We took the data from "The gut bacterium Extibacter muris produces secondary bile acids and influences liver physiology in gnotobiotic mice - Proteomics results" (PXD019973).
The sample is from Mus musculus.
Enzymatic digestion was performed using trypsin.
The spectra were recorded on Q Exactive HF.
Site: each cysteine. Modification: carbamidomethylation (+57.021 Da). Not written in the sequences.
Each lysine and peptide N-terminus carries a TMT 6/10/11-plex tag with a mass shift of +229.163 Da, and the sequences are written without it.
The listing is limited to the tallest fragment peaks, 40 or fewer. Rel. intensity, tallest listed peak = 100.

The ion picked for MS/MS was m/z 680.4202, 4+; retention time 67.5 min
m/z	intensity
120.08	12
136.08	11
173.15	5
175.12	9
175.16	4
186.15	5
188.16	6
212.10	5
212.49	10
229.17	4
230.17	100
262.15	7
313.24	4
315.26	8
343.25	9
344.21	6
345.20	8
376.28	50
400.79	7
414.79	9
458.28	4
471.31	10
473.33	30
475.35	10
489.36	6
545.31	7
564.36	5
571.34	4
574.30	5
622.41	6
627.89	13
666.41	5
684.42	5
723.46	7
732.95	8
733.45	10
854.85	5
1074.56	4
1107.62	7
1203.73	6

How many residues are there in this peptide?
It has 16 residues.

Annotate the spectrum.
y1 +K at 376.28 | y2 +V at 475.35 | y3 +F at 622.41 | y4 +T at 723.46 | y8 at 1107.62 | y9++ +K at 732.95 | b1 +I at 343.25 | b2 +Q at 471.31 | b3++ +K at 414.79 | b7++ at 627.89 | y8-H2O++ at 545.31 | a1 at 315.26 | int. QKPT at 684.42 | imm F at 120.08 | whole tag at 230.17 | y9++ 13C at 733.45

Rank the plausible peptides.
IQKPTLDKPSAETFVK (0.99)